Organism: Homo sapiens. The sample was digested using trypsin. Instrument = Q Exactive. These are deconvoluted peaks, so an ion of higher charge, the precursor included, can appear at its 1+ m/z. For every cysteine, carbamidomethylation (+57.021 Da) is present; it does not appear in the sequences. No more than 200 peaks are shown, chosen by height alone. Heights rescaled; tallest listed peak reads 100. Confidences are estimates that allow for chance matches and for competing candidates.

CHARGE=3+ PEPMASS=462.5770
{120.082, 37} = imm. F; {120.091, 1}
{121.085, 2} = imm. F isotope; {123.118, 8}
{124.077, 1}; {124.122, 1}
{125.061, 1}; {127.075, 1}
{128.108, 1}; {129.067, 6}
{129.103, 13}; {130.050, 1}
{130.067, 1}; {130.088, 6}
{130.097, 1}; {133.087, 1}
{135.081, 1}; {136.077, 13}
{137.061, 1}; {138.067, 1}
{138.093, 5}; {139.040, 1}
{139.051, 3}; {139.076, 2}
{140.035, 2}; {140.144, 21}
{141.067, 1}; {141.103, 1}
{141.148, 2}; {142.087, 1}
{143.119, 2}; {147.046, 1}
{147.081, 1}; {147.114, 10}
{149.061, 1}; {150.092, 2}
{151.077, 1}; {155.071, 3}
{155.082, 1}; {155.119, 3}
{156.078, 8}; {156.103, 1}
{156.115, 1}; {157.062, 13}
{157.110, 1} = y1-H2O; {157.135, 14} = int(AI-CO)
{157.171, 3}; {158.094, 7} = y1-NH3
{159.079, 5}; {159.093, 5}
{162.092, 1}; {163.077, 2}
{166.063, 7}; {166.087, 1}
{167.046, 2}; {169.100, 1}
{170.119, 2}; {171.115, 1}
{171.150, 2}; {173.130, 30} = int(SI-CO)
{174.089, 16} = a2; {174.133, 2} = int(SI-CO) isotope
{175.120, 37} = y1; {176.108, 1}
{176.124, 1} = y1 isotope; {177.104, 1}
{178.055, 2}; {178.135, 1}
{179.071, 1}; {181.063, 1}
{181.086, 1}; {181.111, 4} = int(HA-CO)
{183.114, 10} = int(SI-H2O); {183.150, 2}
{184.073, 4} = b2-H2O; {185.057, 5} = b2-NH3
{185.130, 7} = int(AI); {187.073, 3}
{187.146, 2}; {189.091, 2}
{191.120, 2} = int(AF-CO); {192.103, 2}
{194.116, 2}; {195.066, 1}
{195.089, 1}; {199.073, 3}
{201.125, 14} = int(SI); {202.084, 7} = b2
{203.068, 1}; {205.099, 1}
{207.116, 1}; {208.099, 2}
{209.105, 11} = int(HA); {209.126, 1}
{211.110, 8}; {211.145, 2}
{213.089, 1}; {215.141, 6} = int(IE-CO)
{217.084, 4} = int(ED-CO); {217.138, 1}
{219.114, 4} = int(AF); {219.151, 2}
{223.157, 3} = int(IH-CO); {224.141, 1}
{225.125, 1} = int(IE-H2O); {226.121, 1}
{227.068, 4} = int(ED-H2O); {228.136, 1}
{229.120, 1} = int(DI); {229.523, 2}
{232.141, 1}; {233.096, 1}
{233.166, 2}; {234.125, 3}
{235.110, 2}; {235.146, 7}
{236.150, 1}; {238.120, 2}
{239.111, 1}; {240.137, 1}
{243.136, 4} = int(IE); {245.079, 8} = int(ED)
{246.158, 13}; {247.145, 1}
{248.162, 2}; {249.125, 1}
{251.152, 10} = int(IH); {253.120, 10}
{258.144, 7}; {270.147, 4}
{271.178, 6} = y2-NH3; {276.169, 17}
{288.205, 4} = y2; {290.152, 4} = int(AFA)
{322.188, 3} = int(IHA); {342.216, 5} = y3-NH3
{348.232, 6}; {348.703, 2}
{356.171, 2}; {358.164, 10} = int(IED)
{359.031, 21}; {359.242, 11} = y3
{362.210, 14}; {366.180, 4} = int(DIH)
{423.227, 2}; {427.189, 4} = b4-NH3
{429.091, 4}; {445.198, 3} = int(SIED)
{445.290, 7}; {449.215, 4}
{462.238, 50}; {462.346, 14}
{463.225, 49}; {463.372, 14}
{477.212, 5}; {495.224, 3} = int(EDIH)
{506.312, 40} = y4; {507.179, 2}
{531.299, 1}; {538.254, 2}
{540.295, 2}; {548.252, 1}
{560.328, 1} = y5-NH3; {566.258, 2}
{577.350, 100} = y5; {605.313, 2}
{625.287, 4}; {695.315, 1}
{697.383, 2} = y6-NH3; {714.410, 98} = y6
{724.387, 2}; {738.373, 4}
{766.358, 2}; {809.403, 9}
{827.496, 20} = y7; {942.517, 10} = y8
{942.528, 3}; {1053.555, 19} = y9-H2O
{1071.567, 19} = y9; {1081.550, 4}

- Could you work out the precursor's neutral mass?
  1384.709 Da, calculated as (m/z − 1.00728) × 3.

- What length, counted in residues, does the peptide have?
  The peptide has 12 residues.

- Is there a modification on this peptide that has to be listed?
  No.

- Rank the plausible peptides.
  {"NSIEDIHAFAIR": 0.99}

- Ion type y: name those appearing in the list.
  y1, y2, y3, y4, y5, y6, y7, y8 and y9.

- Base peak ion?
  The signal at m/z 577.350 corresponds to y5, namely the last 5 residues (AFAIR), charge 1+.